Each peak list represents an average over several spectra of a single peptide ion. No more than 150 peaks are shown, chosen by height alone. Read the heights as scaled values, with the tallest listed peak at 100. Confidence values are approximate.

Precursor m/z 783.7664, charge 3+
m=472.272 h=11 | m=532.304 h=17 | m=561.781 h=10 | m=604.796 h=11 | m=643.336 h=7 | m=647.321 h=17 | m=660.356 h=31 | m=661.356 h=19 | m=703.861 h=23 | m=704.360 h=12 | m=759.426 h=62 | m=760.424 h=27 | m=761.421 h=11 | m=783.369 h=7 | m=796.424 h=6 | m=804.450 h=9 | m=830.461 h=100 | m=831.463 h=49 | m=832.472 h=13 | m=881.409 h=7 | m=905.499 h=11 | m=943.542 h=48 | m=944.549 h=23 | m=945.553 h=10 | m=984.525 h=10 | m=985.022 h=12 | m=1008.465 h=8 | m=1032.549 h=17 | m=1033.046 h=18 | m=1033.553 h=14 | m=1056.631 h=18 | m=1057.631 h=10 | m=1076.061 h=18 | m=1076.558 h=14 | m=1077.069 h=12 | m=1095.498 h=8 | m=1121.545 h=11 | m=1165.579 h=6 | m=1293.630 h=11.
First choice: VVSPPPLNTMEQLLAVQNAISK (prob. 99%)
Calculated mass: 2348.2774 Da
Bond coverage: 11 of 21
Ions assigned: 472.272 = y_9^2 | 532.304 = y_5 | 643.336 = y_6-17 | 660.356 = y_6 | 661.356 = y_6+i | 759.426 = y_7 | 760.424 = y_7+i | 761.421 = y_7+2i | 804.450 = b_8 | 830.461 = y_8 | 831.463 = y_8+i | 832.472 = y_8+2i | 905.499 = b_9 | 943.542 = y_9 | 944.549 = y_9+i | 945.553 = y_9+2i | 1032.549 = y_19^2 | 1033.046 = y_19^2+i | 1033.553 = y_19^2+2i | 1056.631 = y_10 | 1057.631 = y_10+i | 1076.061 = y_20^2 | 1076.558 = y_20^2+i | 1077.069 = y_20^2+2i | 1165.579 = b_11 | 1293.630 = b_12

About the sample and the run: The sample was prepared from Zea mays. Fragmented using CID.